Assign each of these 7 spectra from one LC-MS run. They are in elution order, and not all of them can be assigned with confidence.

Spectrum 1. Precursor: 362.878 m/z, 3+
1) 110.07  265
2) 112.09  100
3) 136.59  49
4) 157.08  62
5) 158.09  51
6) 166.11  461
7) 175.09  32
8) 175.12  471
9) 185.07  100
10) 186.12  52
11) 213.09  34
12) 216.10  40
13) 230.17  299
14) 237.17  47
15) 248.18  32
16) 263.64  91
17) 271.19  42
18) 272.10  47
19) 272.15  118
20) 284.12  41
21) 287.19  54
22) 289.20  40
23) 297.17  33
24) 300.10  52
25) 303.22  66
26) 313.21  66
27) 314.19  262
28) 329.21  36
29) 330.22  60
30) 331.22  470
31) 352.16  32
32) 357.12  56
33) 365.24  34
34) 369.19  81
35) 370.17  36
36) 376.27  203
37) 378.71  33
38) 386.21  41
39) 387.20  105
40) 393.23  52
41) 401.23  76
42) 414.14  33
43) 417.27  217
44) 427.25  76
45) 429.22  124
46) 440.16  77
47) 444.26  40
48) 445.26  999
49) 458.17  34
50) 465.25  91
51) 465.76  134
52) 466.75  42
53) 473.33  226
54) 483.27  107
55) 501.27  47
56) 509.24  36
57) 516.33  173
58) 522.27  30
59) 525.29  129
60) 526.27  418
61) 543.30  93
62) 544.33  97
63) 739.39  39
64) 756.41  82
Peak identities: y1 (175.12), y2^2+ (166.11), y4 (543.30), y4^2+ (272.15), y6^2+ (378.71), b1 (331.22), b2 (445.26), b3 (544.33), b5 (756.41), y1-NH3 (158.09), y2-H2O (313.21), y2-NH3 (314.19), y3-NH3 (429.22), y4-H2O (525.29), y4-NH3 (526.27), y4-NH3^2+ (263.64), b2-H2O (427.25), b5-NH3 (739.39), a1 (303.22), a2 (417.27), a3 (516.33), PD internal (213.09), PDR internal (369.19), imm. R-NH3 (112.09), intact tag (230.17)
ID: [+229.1629]-TNVPDRR
How sure: 0.99
Modifications: a TMT 6/10/11-plex tag on the N-terminus | From protein: AMP deaminase (CTHT_0003200, G0RZJ7)

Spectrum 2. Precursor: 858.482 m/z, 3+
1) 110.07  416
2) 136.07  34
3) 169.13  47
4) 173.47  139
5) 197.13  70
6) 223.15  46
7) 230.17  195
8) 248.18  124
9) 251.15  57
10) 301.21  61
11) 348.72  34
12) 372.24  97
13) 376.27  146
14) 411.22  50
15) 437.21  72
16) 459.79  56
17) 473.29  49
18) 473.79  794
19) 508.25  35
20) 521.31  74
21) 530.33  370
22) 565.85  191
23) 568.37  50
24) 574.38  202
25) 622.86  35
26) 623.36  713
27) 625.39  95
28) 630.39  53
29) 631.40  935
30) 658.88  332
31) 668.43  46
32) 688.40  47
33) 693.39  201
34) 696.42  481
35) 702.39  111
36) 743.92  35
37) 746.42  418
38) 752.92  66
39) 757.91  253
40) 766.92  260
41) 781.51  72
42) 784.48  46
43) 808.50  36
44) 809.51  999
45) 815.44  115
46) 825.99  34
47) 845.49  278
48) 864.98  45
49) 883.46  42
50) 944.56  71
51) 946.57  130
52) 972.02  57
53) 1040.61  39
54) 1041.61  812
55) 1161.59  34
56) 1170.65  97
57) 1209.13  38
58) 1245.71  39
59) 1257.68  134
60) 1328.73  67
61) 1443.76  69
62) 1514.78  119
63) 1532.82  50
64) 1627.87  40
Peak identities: y1 (376.27), y3 (574.38), y4 (631.40), y5 (746.42), y6 (845.49), y7 (944.56), y8 (1041.61), y8^2+ (521.31), y9 (1170.65), y10 (1257.68), y11 (1328.73), y12 (1443.76), y13 (1514.78), y14 (1627.87), b1 (301.21), b2 (372.24), b4 (568.37), b5 (625.39), b6 (696.42), b7 (809.51), b8 (946.57), b8^2+ (473.79), b9^2+ (530.33), b10^2+ (565.85), b11 (1245.71), b11^2+ (623.36), b12^2+ (658.88), b13^2+ (702.39), b14 (1532.82), b14^2+ (766.92), b15^2+ (815.44), b16^2+ (864.98), b18^2+ (972.02), b13-H2O^2+ (693.39), a6 (668.43), a7 (781.51), PV-CO internal (169.13), PV internal (197.13), IH-CO internal (223.15), IH internal (251.15), PVVD internal (411.22), HLAD internal (437.21), imm. H (110.07), intact tag (230.17)
ID: [+229.1629]-AAPVGAIHLADASEPVVDGPTK[+229.1629]
How sure: 0.99
Modifications: a TMT 6/10/11-plex tag on the N-terminus and a TMT 6/10/11-plex tag on K22 | From protein: Meiotic expression up-regulated protein 6 PH domain-containing protein (CTHT_0073550, G0SHV9)

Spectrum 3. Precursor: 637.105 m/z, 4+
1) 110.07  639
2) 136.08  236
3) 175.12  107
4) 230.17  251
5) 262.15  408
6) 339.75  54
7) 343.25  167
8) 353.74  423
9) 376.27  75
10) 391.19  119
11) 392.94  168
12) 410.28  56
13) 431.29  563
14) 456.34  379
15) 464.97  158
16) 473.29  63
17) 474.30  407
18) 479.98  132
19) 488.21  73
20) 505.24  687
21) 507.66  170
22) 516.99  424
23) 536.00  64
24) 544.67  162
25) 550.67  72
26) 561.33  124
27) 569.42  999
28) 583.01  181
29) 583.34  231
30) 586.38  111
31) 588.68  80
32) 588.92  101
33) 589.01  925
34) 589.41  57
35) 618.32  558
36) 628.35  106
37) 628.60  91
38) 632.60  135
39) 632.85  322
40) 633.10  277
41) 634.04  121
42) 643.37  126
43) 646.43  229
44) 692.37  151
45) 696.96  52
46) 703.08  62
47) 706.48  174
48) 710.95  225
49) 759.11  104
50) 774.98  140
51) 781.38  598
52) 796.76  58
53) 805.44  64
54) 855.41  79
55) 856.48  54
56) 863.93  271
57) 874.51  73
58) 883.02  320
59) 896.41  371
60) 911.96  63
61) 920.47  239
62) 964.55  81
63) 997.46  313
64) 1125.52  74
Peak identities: y1 (175.12), y2 (262.15), y3 (391.19), y4 (505.24), y5 (618.32), y6 (781.38), y7 (896.41), y8 (997.46), y9 (1125.52), y12^2+ (863.93), y13^2+ (920.47), b1 (343.25), b2 (456.34), b3 (569.42), b4 (706.48), b4^2+ (353.74), b5^2+ (410.28), b6^3+ (392.94), b7^2+ (646.43), b7^3+ (431.29), b8^2+ (710.95), b8^3+ (474.30), b9^2+ (774.98), b9^3+ (516.99), b10^3+ (550.67), b11^2+ (883.02), b11^3+ (589.01), b12^2+ (964.55), b12^3+ (643.37), y4-NH3 (488.21), y12-NH3^2+ (855.41), y13-NH3^2+ (911.96), b11-NH3^2+ (874.51), prec-H2O^4+ (632.60), prec-NH3^4+ (632.85), K[+229.1629]D internal (473.29), LK[+229.1629]D internal (586.38), imm. H (110.07), imm. Y (136.08), intact tag (230.17), prec-NH3^4+ 13C (633.10)
ID: [+229.1629]-IILHLK[+229.1629]DEQTDYLNESR
How sure: 0.99
Modifications: a TMT 6/10/11-plex tag on the N-terminus and a TMT 6/10/11-plex tag on K6 | From protein: Heat shock protein hsp90-like protein (CTHT_0068330, G0SH15)

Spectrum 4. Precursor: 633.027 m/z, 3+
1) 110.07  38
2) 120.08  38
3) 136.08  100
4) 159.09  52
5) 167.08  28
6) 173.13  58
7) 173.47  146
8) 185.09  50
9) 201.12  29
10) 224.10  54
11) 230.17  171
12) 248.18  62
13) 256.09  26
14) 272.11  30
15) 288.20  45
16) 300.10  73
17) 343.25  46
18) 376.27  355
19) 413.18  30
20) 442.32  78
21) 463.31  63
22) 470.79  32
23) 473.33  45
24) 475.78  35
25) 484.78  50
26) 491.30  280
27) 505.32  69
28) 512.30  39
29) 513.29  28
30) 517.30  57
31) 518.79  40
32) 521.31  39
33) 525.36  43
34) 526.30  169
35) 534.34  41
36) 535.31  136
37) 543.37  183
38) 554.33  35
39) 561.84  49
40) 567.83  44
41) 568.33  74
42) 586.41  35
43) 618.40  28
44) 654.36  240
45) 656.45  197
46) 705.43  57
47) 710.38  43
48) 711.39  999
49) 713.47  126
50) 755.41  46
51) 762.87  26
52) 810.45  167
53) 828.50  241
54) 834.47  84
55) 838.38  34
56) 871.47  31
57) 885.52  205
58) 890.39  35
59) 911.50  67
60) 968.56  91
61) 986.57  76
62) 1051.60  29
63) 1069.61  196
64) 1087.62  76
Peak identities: y1 (376.27), y2 (491.30), y3 (654.36), y4 (711.39), y5 (810.45), y6 (911.50), b1 (343.25), b2 (442.32), b3 (543.37), b4 (656.45), b5 (713.47), b6 (828.50), b7 (885.52), b8 (986.57), b9 (1087.62), b3-H2O (525.36), b8-H2O (968.56), b9-H2O (1069.61), VT-CO internal (173.13), VT internal (201.12), imm. Y (136.08), intact tag (230.17)
ID: [+229.1629]-IVTLGDGTTVGYDK[+229.1629]
How sure: 0.99
Modifications: a TMT 6/10/11-plex tag on the N-terminus and a TMT 6/10/11-plex tag on K14 | From protein: UDP-galactopyranose mutase-like protein (CTHT_0002740, G0RZF1)

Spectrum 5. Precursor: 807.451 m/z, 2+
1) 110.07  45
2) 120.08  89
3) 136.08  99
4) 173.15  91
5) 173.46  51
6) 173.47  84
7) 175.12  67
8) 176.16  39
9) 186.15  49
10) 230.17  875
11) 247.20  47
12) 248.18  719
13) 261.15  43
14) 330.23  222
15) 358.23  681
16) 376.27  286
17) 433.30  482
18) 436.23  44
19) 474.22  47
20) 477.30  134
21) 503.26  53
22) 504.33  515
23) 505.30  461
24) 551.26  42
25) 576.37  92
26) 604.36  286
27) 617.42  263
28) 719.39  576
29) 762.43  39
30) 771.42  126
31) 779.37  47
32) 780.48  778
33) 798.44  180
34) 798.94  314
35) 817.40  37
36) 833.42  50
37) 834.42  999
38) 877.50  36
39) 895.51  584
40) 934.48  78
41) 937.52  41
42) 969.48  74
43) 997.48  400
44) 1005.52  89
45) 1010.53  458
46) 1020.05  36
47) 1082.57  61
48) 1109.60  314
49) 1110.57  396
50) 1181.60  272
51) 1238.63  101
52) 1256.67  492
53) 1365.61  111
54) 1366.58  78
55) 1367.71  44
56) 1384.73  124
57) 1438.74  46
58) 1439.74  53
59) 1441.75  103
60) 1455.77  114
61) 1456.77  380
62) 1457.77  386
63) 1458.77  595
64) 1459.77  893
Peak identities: y1 (376.27), y2 (433.30), y3 (504.33), y4 (617.42), y5 (780.48), y6 (895.51), y7 (1010.53), y8 (1109.60), y9 (1256.67), b1 (358.23), b2 (505.30), b3 (604.36), b4 (719.39), b5 (834.42), b6 (997.48), b7 (1110.57), b8 (1181.60), b9 (1238.63), y6-H2O (877.50), b5-NH3 (817.40), a1 (330.23), a2 (477.30), a3 (576.37), a7 (1082.57), prec-H2O^2+ (798.44), prec-NH3^2+ (798.94), imm. F (120.08), imm. Y (136.08), intact tag (230.17)
ID: [+229.1629]-QFVDDYLAGK[+229.1629]
How sure: 0.99
Modifications: a TMT 6/10/11-plex tag on the N-terminus and a TMT 6/10/11-plex tag on K10 | From protein: Protein disulfide-isomerase (CTHT_0067360, G0SGS2)

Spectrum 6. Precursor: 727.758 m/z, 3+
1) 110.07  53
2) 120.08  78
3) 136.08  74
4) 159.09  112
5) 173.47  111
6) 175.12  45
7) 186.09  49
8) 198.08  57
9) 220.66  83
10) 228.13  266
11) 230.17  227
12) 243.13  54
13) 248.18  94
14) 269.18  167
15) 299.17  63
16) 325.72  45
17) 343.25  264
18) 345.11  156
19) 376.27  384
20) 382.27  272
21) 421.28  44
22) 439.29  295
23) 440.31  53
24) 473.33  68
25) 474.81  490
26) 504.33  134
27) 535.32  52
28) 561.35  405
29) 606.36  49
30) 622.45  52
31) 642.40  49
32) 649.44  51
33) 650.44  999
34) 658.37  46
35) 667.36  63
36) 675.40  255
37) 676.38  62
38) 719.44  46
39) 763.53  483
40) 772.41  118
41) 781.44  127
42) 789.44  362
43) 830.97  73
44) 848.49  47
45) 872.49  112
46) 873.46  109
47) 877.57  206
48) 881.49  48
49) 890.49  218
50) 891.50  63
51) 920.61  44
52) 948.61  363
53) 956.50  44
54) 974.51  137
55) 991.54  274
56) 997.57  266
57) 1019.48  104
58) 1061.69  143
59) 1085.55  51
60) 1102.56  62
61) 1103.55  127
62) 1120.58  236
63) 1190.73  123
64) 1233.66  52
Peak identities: y1 (376.27), y2 (504.33), y3 (561.35), y4 (675.40), y5 (789.44), y6 (890.49), y7 (991.54), y8 (1120.58), y9 (1233.66), b1 (343.25), b2 (440.31), b4 (650.44), b5 (763.53), b6 (877.57), b7 (948.61), b8 (1061.69), b9 (1190.73), y4-NH3 (658.37), y5-NH3 (772.41), y6-NH3 (873.46), y7-NH3 (974.51), y8-H2O (1102.56), y8-NH3 (1103.55), a4 (622.45), a7 (920.61), NA internal (186.09), LN internal (228.13), LE internal (243.13), LNA internal (299.17), PPIL internal (421.28), PPILN internal (535.32), PPILNA internal (606.36), intact tag (230.17)
ID: [+229.1629]-LPPILNALETTNNGQK[+229.1629]
How sure: 0.99
Modifications: a TMT 6/10/11-plex tag on the N-terminus and a TMT 6/10/11-plex tag on K16 | From protein: ATP synthase subunit beta (CTHT_0006240, G0RYC9)

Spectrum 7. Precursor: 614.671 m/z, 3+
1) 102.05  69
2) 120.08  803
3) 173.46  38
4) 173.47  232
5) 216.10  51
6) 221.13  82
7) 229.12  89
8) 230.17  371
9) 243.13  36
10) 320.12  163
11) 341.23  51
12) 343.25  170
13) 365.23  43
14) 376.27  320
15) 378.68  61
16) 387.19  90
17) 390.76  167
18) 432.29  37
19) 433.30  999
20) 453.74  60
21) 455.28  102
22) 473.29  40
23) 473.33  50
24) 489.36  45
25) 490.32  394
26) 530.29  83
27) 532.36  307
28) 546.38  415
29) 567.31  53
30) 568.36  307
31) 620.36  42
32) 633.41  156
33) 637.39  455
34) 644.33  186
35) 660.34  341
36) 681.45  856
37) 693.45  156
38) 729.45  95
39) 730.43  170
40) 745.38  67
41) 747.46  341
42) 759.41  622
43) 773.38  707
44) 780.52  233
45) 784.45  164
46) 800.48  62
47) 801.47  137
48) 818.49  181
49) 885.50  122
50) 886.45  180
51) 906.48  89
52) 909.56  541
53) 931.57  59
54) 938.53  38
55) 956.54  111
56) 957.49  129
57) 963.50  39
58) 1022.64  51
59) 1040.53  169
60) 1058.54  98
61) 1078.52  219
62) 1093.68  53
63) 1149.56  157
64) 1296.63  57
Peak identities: y1 (376.27), y3 (637.39), b8 (963.50), y3-NH3 (620.36), imm. E (102.05), imm. F (120.08), intact tag (230.17)
ID: [+229.1629]-SNSSSIASLENFK[+229.1629]
How sure: 0.75
Other candidates: [+229.1629]-SNSSSIASLEFNK[+229.1629] [0.10]
Two adjacent residues could be the other way round.

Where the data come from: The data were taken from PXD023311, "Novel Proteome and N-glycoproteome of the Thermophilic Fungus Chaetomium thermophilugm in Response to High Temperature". The sample analysed here came from Thermochaetoides thermophila. Sample conditions: strain: CGMCC 3.17990; material: mycelium; medium: CCM medium; time: 3 days growth; temperature: 30, 50 and 55 °C mixed in one TMT set; fraction: 4. Proteins were cut into peptides with trypsin. Run on Q Exactive Plus, fragmented with HCD.